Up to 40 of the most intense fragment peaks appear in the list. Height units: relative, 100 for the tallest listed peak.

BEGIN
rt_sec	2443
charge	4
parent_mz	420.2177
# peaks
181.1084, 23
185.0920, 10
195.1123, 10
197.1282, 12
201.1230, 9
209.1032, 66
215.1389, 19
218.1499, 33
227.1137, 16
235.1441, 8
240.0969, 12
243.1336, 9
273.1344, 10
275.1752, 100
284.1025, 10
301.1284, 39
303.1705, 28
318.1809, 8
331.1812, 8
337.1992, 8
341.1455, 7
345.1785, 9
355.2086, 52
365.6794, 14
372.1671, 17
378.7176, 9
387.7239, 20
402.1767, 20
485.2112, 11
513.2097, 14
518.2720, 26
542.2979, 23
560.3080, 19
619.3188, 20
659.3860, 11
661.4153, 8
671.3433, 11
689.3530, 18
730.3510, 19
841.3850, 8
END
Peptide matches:
* [+26.0157]-LYKEELEQTYHAK (confidence 85%)
* something else (confidence 15%)
Precursor error: +0.4 ppm | Explained intensity: 77% | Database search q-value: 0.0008
Assignments: 181.1084 int(HA-CO) | 201.1230 y(2)-NH3 | 209.1032 int(HA) | 215.1389 int(EL-CO) | 218.1499 y(2) | 243.1336 int(EL) | 273.1344 int(YH-CO) | 275.1752 a(2) | 301.1284 int(YH) | 303.1705 b(2) | 337.1992 y(3)-H2O | 345.1785 b(5)++ | 355.2086 y(3) | 365.6794 y(6)-NH3++ | 372.1671 int(YHA) | 402.1767 int(TYH) | 518.2720 y(4) | 542.2979 b(4)-H2O | 560.3080 b(4) | 619.3188 y(5) | 671.3433 b(5)-H2O | 689.3530 b(5) | 730.3510 y(6)-NH3

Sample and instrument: Proteins were subjected to digestion with trypsin. Instrument: Q Exactive (fragmentation by HCD).